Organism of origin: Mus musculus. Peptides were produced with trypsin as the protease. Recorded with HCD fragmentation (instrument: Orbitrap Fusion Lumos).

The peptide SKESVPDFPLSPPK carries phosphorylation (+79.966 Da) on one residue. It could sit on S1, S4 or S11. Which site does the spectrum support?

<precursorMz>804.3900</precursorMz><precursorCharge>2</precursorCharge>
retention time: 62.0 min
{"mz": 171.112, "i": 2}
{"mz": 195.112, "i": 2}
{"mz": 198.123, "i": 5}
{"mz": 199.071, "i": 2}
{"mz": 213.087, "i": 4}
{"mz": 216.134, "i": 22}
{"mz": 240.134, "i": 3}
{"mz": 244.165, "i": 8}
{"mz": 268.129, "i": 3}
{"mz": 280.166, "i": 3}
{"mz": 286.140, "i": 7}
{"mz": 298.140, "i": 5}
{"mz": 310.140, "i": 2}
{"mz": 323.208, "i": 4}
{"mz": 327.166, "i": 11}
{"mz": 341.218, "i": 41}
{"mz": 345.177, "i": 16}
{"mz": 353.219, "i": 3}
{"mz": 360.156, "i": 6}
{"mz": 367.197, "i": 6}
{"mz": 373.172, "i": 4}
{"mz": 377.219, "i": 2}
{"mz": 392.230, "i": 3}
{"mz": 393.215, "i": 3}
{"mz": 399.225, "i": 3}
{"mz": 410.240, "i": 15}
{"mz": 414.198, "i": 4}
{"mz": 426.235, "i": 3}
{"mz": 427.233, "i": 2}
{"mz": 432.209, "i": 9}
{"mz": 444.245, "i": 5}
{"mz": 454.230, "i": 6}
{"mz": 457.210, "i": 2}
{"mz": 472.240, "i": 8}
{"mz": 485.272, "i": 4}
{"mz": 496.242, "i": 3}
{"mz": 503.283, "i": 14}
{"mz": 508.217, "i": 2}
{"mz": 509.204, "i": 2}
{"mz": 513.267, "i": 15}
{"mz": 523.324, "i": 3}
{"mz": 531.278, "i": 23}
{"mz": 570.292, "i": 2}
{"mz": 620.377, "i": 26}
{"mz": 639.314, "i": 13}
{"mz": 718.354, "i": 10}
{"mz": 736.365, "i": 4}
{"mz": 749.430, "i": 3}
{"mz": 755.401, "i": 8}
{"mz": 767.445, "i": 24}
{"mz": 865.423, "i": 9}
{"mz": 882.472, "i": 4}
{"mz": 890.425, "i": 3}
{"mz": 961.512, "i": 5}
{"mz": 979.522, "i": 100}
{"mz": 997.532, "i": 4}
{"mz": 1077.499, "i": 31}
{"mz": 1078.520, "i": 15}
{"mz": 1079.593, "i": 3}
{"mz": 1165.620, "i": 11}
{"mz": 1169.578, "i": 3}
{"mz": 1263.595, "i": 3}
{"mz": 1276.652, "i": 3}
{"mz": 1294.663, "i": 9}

The modification is on S11: SKESVPDFPLS[Phospho]PPK. The assignment to S11 agrees with b5 at 531.278, y6 at 718.354 and y9 at 1077.499, while the assignment to S4 does not. b2 at 216.134, b5 at 531.278 and y9 at 1077.499: consistent with S11, not with S1.

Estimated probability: 99%
Fragment matches: 195.11: internal PP, 198.12: b2-H2O, 213.09: internal PD, 216.13: b2, 244.17: y2, 323.21: y3-H2O, 327.17: b3-H2O, 341.22: y3, 345.18: b3, 360.16: internal PDF, 410.24: y4-H3PO4, 414.20: b4-H2O, 432.21: b4, 444.25: internal KESV, 457.21: internal PDFP, 503.28: a5, 508.22: y4, 513.27: b5-H2O, 523.32: y5-H3PO4, 531.28: b5, 570.29: internal PDFPL, 620.38: y6-H3PO4, 718.35: y6, 755.40: precursor-H3PO4 2+, 767.45: y7-H3PO4, 865.42: y7, 882.47: y8-H3PO4, 890.43: b8, 979.52: y9-H3PO4, 1077.50: y9, 1165.62: y11-H3PO4, 1169.58: b11-H3PO4, 1263.60: y11, 1294.66: y12-H3PO4